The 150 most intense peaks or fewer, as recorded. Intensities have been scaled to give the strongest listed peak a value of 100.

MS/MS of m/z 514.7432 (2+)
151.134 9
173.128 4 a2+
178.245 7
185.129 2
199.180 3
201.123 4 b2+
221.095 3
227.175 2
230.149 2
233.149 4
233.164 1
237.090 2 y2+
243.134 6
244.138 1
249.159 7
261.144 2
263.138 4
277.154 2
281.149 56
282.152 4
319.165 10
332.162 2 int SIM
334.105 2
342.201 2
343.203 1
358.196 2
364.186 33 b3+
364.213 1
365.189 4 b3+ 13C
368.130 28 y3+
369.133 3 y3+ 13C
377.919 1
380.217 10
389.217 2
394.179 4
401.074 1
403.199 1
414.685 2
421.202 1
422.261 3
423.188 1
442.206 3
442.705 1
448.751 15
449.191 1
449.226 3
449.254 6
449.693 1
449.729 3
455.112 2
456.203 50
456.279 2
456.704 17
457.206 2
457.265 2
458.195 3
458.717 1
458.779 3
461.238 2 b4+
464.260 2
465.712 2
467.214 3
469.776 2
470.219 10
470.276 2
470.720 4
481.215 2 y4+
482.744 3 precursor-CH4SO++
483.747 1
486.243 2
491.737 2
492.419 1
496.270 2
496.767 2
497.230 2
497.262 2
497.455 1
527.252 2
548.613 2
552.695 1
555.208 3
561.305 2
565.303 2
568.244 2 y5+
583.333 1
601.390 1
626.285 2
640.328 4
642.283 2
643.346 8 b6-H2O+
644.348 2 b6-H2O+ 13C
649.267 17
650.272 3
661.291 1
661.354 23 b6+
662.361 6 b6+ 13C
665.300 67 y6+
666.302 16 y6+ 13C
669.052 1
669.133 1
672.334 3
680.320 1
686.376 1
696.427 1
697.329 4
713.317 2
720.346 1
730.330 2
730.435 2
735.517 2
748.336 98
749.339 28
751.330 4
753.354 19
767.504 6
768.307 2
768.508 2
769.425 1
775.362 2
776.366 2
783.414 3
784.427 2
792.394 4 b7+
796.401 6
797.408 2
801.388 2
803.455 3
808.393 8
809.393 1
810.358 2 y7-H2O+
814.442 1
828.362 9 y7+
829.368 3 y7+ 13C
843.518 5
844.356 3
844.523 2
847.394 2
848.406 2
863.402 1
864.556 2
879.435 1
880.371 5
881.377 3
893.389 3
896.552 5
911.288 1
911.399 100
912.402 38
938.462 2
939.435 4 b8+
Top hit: SLYPSIMM(ox)A
Reliability: 70%
Competing matches: SLYPSIM(ox)MA (25%)
The fragments leave the site open.
Looks chimeric with: ALMADM(ox)VYV, charge 2, m/z 514.74; its peaks: b2+ 185.129, y2+ 281.149, y3+ 380.217, y4+ 527.252, y5+ 642.283, b6+ 649.267, y6+ 713.317, b7+ 748.336, y7+ 844.356, b8+ 911.399

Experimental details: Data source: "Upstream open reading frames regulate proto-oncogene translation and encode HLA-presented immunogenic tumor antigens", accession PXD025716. The sample was obtained from Homo sapiens. Sample details: material: CD34-enriched hematopoietic progenitor cells from mobilized blood; clinical group: benign (no hematological malignancy); extract: HLA class I peptides (W6/32 immunoaffinity); method: nano-LC-MS/MS, Orbitrap Fusion Lumos, CID, positive. Digestion enzyme: none used. MS/MS fragmentation: CID.